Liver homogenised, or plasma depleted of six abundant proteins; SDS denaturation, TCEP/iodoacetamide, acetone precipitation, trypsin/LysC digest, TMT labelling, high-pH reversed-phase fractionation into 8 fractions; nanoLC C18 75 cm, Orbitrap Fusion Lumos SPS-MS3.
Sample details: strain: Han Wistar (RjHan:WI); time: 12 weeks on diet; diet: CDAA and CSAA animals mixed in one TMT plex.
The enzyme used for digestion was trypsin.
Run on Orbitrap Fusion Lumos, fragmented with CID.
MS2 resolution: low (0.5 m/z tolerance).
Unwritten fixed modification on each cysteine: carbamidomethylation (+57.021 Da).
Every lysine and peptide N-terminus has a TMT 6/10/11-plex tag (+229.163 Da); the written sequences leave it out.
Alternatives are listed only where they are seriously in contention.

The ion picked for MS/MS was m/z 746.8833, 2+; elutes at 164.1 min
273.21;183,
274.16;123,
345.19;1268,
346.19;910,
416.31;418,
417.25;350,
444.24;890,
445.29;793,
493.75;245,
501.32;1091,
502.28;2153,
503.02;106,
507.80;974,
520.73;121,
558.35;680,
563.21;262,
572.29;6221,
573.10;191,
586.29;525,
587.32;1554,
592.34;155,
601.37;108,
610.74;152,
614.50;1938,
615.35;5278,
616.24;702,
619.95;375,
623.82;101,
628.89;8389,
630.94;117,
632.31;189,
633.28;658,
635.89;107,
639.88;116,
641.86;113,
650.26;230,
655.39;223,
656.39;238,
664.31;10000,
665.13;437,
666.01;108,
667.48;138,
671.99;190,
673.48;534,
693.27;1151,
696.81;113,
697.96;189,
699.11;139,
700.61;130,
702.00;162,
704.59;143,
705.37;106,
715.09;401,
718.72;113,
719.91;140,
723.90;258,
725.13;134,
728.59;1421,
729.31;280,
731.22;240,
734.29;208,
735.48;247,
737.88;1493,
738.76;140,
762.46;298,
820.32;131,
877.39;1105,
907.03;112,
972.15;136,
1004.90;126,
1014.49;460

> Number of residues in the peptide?
A total of 11 residues.

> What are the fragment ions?
731.22 [y_6+]; 762.46 [b_5+]; 877.39 [b_6+ +D]; 1014.49 [b_7+ +H]; 507.80 [b_7++]; 572.29 [b_8++ +E]; 628.89 [b_9++ +L]; 664.31 [b_10++ +A]; 734.29 [a_5+]; 737.88 [precursor-H2O++]

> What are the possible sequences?
QYAGLDHELAF [secure, 99%]

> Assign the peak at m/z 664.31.
What appears at m/z 664.31 is b_10++, namely the first 10 residues (QYAGLDHELA), charge 2+.

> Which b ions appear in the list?
b5, b6, b7, b8, b9 and b10.